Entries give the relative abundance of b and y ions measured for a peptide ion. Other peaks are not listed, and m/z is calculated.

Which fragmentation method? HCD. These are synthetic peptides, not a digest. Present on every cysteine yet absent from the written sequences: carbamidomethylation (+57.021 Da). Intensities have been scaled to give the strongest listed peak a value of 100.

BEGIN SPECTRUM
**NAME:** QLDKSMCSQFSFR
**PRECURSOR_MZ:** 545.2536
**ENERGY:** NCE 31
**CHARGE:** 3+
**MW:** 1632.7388
m/z|relative abundance (%)|Ion
175.119|33.0|y1
242.150|6.0|b2
278.648|4.0|y4++
322.187|8.0|y2
409.219|50.0|y3
466.208|4.0|y7++
475.707|3.0|b8++
531.728|4.0|y8++
556.288|100.0|y4
639.292|6.0|y10++
684.346|29.0|y5
696.805|15.0|y11++
703.344|9.0|b6
753.347|10.0|y12++
771.378|44.0|y6
931.409|17.0|y7
1062.450|6.0|y8
1149.482|9.0|y9
END SPECTRUM

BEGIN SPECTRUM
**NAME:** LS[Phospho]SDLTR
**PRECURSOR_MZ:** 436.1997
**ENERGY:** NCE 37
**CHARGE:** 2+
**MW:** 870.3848
m/z|relative abundance (%)|Ion
175.119|48.0|y1
276.167|25.0|y2
281.090|3.0|b2
389.251|100.0|y3
504.278|31.0|y4
591.310|34.0|y5
758.308|2.0|y6
END SPECTRUM

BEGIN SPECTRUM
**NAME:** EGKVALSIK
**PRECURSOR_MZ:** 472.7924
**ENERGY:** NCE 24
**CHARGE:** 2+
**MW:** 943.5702
m/z|relative abundance (%)|Ion
147.113|58.0|y1
260.197|14.0|y2
315.166|9.0|b3
347.229|27.0|y3
379.760|42.0|y7++
408.271|74.0|y8++
414.235|18.0|b4
460.313|25.0|y4
485.272|6.0|b5
531.350|100.0|y5
598.356|7.0|b6
630.419|84.0|y6
685.388|12.0|b7
758.513|9.0|y7
798.472|12.0|b8
815.535|2.0|y8
END SPECTRUM

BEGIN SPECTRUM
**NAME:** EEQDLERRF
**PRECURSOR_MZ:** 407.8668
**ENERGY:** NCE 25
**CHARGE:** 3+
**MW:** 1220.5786
m/z|relative abundance (%)|Ion
239.648|9.1|y3++
259.092|1.0|b2
304.169|13.1|y4++
360.711|41.4|y5++
418.225|97.0|y6++
478.288|1.0|y3
482.254|100.0|y7++
546.775|14.1|y8++
END SPECTRUM

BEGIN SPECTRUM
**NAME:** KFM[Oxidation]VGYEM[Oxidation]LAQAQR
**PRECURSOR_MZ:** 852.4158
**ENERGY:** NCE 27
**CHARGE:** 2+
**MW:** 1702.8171
m/z|relative abundance (%)|Ion
175.119|20.0|y1
276.171|20.0|b2
374.215|40.0|y3
423.206|20.0|b3
502.273|40.0|y4
522.274|40.0|b4
573.310|40.0|y5
833.430|40.0|y7
962.472|40.0|y8
1125.536|20.0|y9
1182.557|100.0|y10
1281.626|40.0|y11
END SPECTRUM

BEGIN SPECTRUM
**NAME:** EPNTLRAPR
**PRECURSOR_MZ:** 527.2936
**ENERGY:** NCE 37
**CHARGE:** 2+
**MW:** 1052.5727
m/z|relative abundance (%)|Ion
175.119|14.0|y1
272.172|8.0|y2
306.701|2.0|y5++
343.209|12.0|y3
357.224|3.0|y6++
414.246|3.0|y7++
462.772|100.0|y8++
499.310|1.0|y4
711.378|2.0|b6
713.442|1.0|y6
827.485|1.0|y7
879.468|3.0|b8
END SPECTRUM

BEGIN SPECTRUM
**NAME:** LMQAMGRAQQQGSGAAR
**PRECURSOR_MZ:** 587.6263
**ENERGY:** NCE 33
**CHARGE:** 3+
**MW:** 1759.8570
m/z|relative abundance (%)|Ion
175.119|5.0|y1
245.132|9.0|b2
373.190|7.0|b3
374.215|4.0|y4
444.228|3.0|b4
461.247|4.0|y5
518.268|16.0|y6
565.295|2.0|y11++
593.805|28.0|y12++
646.327|8.0|y7
650.816|4.0|b12++
659.326|40.0|y13++
694.844|83.0|y14++
758.874|100.0|y15++
774.385|4.0|y8
824.394|16.0|y16++
902.444|2.0|y9
973.481|3.0|y10
987.486|1.0|b9
END SPECTRUM

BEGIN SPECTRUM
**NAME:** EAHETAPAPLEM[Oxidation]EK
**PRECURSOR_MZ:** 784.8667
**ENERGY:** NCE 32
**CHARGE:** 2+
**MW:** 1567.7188
m/z|relative abundance (%)|Ion
147.113|7.0|y1
276.155|4.0|y2
338.146|58.0|b3
423.191|15.0|y3
452.712|4.0|b9++
467.188|33.0|b4
552.233|12.0|y4
568.236|23.0|b5
573.775|2.0|b11++
639.273|40.0|b6
684.827|37.0|y12++
720.345|7.0|y13++
736.326|2.0|b7
762.370|53.0|y6
807.363|15.0|b8
833.407|6.0|y7
930.460|100.0|y8
1001.497|30.0|y9
1017.500|4.0|b10
1102.545|33.0|y10
1146.543|4.0|b11
1231.588|20.0|y11
END SPECTRUM

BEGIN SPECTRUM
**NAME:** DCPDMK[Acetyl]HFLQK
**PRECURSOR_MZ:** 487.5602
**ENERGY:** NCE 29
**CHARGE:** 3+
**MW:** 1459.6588
m/z|relative abundance (%)|Ion
147.113|11.0|y1
275.171|6.0|y2
276.065|21.0|b2
388.255|5.0|y3
421.748|3.0|y6++
487.268|11.0|y7++
535.324|8.0|y4
544.781|14.0|y8++
593.308|100.0|y9++
672.383|12.0|y5
842.488|6.0|y6
973.529|7.0|y7
1088.556|6.0|y8
END SPECTRUM